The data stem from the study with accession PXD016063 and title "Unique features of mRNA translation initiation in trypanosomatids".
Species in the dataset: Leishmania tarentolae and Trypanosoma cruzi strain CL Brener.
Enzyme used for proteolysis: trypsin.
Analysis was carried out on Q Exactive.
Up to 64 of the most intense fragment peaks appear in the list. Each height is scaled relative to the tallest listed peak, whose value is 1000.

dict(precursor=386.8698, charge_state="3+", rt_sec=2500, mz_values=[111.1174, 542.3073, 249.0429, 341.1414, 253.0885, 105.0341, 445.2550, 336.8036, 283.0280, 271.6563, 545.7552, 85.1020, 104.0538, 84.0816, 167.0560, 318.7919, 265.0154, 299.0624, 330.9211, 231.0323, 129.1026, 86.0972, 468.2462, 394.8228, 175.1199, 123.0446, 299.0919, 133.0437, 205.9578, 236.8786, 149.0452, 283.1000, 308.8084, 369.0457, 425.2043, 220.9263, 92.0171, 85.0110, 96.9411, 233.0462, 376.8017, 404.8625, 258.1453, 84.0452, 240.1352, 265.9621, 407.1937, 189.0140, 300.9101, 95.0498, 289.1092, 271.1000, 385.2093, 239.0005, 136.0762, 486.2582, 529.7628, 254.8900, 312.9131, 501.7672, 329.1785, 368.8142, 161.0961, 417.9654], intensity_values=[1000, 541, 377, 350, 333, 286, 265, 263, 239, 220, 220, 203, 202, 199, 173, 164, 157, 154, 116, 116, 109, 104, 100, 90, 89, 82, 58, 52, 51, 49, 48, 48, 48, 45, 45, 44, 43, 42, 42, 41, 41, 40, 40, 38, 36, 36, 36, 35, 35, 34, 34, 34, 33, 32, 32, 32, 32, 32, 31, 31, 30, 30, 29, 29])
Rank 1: EKEVMPGVNR [98%]
Modifications: none | Molecular formula: C48H83N15O16S | Calculated mass: 1157.5863 Da | Explained intensity: 23% | Backbone bonds with an ion: 5 of 9 | Precursor neutral mass: 1157.588 Da
Assigned peaks:
* 175.12 = y1 +R
* 445.26 = y4 +GVN
* 542.31 = y5 +P
* 271.66 = y5 2+
* 258.15 = b2 +EK
* 486.26 = b4 +EV
* 240.14 = b2-H2O
* 468.25 = b4-H2O
* 84.05 = immonium E-H2O
* 84.08 = immonium K-NH3
* 104.05 = immonium M